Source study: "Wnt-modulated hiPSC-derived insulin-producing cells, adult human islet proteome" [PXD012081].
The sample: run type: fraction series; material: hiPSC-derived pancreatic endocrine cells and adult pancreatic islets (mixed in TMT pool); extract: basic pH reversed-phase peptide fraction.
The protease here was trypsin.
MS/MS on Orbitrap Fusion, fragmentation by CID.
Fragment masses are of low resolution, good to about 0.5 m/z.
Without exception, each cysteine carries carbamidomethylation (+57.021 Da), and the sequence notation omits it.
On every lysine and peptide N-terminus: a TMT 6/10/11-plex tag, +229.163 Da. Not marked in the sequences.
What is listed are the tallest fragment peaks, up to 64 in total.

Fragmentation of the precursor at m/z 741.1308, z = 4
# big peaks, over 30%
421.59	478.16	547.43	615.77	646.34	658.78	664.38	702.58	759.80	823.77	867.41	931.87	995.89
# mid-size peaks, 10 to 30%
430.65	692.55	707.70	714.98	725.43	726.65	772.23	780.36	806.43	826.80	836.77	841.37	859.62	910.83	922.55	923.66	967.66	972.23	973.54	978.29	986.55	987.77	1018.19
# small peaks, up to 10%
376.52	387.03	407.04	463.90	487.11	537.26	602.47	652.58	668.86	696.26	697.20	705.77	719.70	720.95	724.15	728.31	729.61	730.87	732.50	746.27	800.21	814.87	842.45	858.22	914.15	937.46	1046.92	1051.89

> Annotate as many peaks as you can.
{"b3": 547.43, "y8²⁺": 602.47, "y15³⁺": 664.38, "y10²⁺": 702.58, "y17³⁺": 730.87, "y11²⁺": 759.80, "b5": 772.23, "b12²⁺": 780.36, "y12²⁺": 823.77, "b13²⁺": 836.77, "b6-H2O": 841.37, "y13²⁺": 867.41, "y14²⁺": 931.87, "y15²⁺": 995.89}

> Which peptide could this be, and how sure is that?
MADPQSIQESQNLSMFLANHNK
Probability: 99%
Alternative assignments: none in contention